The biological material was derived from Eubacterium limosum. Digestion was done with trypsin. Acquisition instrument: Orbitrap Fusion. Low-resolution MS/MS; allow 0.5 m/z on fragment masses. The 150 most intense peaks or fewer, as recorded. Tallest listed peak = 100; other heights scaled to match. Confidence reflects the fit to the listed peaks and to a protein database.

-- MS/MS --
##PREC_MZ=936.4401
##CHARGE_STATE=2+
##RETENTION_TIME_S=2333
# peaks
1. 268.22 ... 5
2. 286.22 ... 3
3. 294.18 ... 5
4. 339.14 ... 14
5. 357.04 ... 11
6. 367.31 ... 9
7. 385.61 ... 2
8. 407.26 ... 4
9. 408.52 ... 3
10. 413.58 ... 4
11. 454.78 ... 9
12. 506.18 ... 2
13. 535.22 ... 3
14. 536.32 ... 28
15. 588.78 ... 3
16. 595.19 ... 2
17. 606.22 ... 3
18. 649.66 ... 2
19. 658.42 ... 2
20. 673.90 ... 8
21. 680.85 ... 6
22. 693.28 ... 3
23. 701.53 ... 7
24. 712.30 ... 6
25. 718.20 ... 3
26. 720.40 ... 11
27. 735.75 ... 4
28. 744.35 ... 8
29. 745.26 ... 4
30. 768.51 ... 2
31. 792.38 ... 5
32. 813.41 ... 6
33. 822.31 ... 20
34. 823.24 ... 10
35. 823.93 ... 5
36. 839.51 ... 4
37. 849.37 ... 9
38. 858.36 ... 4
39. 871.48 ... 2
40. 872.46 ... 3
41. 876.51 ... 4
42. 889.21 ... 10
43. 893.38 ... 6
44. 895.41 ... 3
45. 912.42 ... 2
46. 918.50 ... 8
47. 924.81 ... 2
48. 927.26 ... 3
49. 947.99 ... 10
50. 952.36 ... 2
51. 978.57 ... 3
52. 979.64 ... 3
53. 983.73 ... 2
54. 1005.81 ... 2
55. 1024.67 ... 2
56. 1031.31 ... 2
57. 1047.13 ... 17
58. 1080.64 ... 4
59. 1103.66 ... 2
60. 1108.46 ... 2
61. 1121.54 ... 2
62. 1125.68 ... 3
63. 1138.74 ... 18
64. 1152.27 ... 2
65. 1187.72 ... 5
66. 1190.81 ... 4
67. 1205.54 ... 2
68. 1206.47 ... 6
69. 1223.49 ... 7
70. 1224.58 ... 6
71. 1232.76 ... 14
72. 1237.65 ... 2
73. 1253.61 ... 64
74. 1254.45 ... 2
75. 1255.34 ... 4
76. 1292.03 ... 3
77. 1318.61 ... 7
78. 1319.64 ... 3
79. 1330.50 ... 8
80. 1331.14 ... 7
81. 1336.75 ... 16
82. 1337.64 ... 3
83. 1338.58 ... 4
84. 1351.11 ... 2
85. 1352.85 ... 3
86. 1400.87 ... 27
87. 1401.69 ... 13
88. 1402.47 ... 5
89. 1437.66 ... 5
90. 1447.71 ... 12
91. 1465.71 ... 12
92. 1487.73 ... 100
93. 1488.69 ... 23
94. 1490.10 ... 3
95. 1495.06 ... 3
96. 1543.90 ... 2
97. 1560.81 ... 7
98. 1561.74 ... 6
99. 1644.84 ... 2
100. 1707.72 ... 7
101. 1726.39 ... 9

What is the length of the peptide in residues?
Its length is 16 residues.

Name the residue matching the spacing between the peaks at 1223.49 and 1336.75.
The spacing of 113.26 matches leucine or isoleucine (L/I), whose residue mass is 113.08.

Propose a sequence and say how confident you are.
EVGVSFDC[Carbamidomethyl]EEALEIFK
Posterior probability: 0.99

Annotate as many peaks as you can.
294.18 y2+ | 407.26 y3+ | 536.32 y4+ | 720.40 y6+ | 849.37 y7+ | 978.57 y8+ | 1138.74 y9+ | 1253.61 y10+ | 1400.87 y11+ | 1487.73 y12+ | 822.31 y14++ | 286.22 b3+ | 1223.49 b11+ | 1336.75 b12+ | 1465.71 b13+ | 1121.54 y9-NH3+ | 268.22 b3-H2O+ | 367.31 b4-H2O+ | 876.51 b8-H2O+ | 1205.54 b11-H2O+ | 1318.61 b12-H2O+ | 1447.71 b13-H2O+ | 1560.81 b14-H2O+ | 1707.72 b15-H2O+ | 1437.66 a13+ | 1224.58 b11+ M+1 | 1254.45 y10+ M+1 | 1319.64 b12-H2O+ M+1 | 1337.64 b12+ M+1 | 1401.69 y11+ M+1 | 1488.69 y12+ M+1 | 1561.74 b14-H2O+ M+1